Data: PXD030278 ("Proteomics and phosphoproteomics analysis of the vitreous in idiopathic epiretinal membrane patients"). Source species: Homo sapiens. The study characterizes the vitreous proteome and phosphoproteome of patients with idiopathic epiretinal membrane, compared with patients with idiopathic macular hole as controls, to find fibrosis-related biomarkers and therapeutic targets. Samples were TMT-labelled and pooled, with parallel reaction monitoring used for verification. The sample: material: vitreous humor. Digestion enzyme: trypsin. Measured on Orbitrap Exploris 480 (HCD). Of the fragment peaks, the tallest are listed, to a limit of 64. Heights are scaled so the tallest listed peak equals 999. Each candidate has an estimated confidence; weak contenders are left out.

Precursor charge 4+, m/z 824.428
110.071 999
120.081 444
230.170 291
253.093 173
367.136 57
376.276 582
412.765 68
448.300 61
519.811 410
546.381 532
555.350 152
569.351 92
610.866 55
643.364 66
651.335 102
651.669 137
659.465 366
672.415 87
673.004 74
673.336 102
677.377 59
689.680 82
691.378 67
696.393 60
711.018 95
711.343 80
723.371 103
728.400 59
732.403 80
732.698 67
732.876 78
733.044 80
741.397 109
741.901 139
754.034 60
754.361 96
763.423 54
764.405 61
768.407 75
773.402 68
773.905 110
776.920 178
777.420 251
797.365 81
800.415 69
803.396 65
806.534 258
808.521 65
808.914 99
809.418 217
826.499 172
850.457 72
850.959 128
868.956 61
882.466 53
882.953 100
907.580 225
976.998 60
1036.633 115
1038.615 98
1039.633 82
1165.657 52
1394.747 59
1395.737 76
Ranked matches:
1) [+229.1629]-LVRPEVDVM[+15.9949]C[+57.0215]TAFHDNEETFLK[+42.0106]K[+229.1629]: 90%
PTMs: a TMT 6/10/11-plex tag on the N-terminus, oxidation on M9, carbamidomethylation on C10, acetylation on K22 and a TMT 6/10/11-plex tag on K23; Elemental formula: C140[13C]8H234N34[15N]2O44S2; Theoretical neutral mass: 3293.6830 Da; Share of listed intensity explained: 56%; Source protein: Albumin (ALB, P02768); Species: Homo sapiens; Precursor neutral mass: 3293.683 Da; Order taken from the database: L1-E5, V6-D7, M9-T11, F13-H14, D15-N16
Peak labels:
H immonium	110.071
F immonium	120.081
tag ion	230.170
internal HD	253.093
internal HDN	367.136
y1	376.276
b5++	412.765
b7++	519.811
y2	546.381
b8++	569.351
y3	659.465
b11++	773.402
b11++ isotope	773.905
y4	806.534
b12++	808.914
y5	907.580
y6	1036.633
b7	1038.615
y7	1165.657
y9	1394.747